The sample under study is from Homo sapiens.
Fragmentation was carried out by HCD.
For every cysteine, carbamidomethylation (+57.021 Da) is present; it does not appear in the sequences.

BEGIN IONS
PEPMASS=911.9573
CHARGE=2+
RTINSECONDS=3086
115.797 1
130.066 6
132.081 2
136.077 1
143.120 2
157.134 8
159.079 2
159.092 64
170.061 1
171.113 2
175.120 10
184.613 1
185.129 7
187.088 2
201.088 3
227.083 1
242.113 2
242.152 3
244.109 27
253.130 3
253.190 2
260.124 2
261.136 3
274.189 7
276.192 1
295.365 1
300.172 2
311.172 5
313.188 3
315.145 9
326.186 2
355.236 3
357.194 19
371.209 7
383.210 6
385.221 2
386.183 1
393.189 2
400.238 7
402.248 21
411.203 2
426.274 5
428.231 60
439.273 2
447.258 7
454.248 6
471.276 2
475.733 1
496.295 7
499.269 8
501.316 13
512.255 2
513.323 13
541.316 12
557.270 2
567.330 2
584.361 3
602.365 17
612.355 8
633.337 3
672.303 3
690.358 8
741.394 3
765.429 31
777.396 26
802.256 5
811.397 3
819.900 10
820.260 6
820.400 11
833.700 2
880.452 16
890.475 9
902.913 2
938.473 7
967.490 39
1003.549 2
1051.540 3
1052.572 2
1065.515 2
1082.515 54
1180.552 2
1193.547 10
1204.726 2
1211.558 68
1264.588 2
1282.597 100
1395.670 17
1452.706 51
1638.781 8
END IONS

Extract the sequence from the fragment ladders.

Neutral precursor mass: 1821.900 Da, from m/z 911.9573 at charge 2+.

With water plus a proton (19.018) as the starting point, the y ladder from the C-terminus reads:
y1 175.120: +156.102 = R
y2 274.189: +99.069 = V
y3 402.248: +128.059 = Q
y4 501.316: +99.068 = V
y5 602.365: +101.049 = T
y6 765.429: +163.064 = Y
y7 880.452: +115.023 = D
y8 967.490: +87.038 = S
y9 1082.515: +115.025 = D
y10 1211.558: +129.043 = E
y11 1282.597: +71.039 = A
y12 1395.670: +113.073 = L/I
y13 1452.706: +57.036 = G
y14 1638.781: +186.075 = W
From the final y ion to the full peptide (MH+): 184.13 = perhaps A + L/I (order unknown)

b ladder from the N-terminus, baseline proton = 1.007:
b2 185.129: +184.122 = perhaps A + L/I (order unknown)
b3 371.209: +186.080 = W
b4 428.231: +57.022 = G
b5 541.316: +113.085 = L/I
b6 612.355: +71.039 = A
b7 741.394: +129.039 = E

Together the steps give [184.122 Da]WGLAEDSDYTVQVR, with each open stretch written as its mass. L stands for leucine or isoleucine, which have the same mass.

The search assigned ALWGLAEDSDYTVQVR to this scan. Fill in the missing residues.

184.122 = AL (calculated 184.121)
Calculated mass 1821.890 Da; observed 1821.900 Da.

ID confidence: 0.99
Explained peaks: 136.077 = imm(Y), 143.120 = int GL-CO, 157.134 = a2, 159.092 = imm(W), 171.113 = int GL, 175.120 = y1, 185.129 = b2, 201.088 = int AE, 242.152 = int GLA, 244.109 = int WG, 274.189 = y2, 300.172 = int LW, 357.194 = int LWG, 371.209 = b3, 385.221 = y3-NH3, 400.238 = a4, 402.248 = y3, 428.231 = b4, 475.733 = y8-NH3^2, 501.316 = y4, 513.323 = a5, 541.316 = b5, 584.361 = a6, 602.365 = y5, 612.355 = b6, 741.394 = b7, 765.429 = y6, 819.900 = y14^2, 820.400 = y14^2+i, 880.452 = y7, 967.490 = y8, 1082.515 = y9, 1193.547 = y10-H2O, 1211.558 = y10, 1264.588 = y11-H2O, 1282.597 = y11, 1395.670 = y12, 1452.706 = y13, 1638.781 = y14